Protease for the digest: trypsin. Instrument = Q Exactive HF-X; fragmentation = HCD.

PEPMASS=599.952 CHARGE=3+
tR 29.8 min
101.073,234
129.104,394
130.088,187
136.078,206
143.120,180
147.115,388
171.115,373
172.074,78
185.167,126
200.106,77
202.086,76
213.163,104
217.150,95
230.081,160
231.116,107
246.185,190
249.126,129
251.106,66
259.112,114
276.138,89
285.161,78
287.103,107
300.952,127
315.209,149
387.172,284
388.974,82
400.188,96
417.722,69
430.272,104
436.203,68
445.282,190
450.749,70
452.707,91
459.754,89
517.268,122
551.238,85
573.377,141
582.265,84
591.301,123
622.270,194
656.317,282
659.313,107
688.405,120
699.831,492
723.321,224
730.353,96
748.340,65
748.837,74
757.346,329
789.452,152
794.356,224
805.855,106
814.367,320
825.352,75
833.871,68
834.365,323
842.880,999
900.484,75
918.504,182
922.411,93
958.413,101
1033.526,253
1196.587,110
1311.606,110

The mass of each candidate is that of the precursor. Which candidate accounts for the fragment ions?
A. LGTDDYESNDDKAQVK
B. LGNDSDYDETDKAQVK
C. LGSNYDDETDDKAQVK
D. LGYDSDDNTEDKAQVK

B
b and y ions that find a matching peak: 8 for A, 20 for B, 10 for C and 10 for D.

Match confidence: 0.99
Ion assignments: {"101.073": "immonium Q", "129.104": "y1-H2O", "130.088": "y1-NH3", "136.078": "immonium Y", "143.120": "a2", "147.115": "y1", "171.115": "b2", "172.074": "internal GN", "200.106": "internal AQ", "202.086": "internal ND-CO", "230.081": "internal ND", "246.185": "y2", "285.161": "b3", "287.103": "internal GND", "400.188": "b4", "445.282": "y4", "450.749": "y8-H2O(2+)", "459.754": "y8(2+)", "517.268": "y9(2+)", "573.377": "y5", "656.317": "y11(2+)", "688.405": "y6", "699.831": "y12(2+)", "748.340": "y13-H2O(2+)", "748.837": "y13-NH3(2+)", "757.346": "y13(2+)", "789.452": "y7", "805.855": "y14-NH3(2+)", "814.367": "y14(2+)", "833.871": "y15-H2O(2+)", "834.365": "y15-NH3(2+)", "842.880": "y15(2+)", "900.484": "y8-H2O", "918.504": "y8", "1033.526": "y9", "1196.587": "y10", "1311.606": "y11"}
Probably co-isolated: EFQATADNM[Oxidation]R, charge 2, m/z 599.77; its peaks: y3 436.203, y5 622.270, y6 723.321, y7 794.356, y8 922.411